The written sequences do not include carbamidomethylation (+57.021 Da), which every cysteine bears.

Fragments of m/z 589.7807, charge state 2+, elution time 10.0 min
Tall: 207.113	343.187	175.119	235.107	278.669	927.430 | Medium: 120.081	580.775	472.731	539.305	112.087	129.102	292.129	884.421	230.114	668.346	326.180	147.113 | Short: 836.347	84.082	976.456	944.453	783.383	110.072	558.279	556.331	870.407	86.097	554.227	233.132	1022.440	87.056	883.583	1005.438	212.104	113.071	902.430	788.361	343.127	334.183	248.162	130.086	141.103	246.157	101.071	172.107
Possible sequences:
  SFGSDEGRPAR (firm, 99%)
Mods: none
Formula: C48H75N17O18
Precursor mass error: -0.6 ppm
Cleavages seen: 7 of 10
Residues the ladder does not order: S1-F2, S4-D5, G7-R8
Annotated peaks:
175.119 → y1+ +R
246.157 → y2+ +A
556.331 → y5+ +GRP
278.669 → y5++
343.187 → y6++ +E
944.453 → y9+ +GSD
472.731 → y9++
235.107 → b2+ +SF
292.129 → b3+ +G
836.347 → b8+
326.180 → y3-NH3+
539.305 → y5-NH3+
668.346 → y6-NH3+
334.183 → y6-H2O++
870.407 → y8-NH3+
927.430 → y9-NH3+
207.113 → a2+
580.775 → parent-H2O++
112.087 → immonium R-NH3
120.081 → immonium F

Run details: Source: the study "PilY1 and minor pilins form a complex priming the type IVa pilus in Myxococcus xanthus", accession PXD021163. Source species: Myxococcus xanthus DK 1622. Experimental condition: strain: DK1622 derivative. Protease used: trypsin. Acquired on Q Exactive.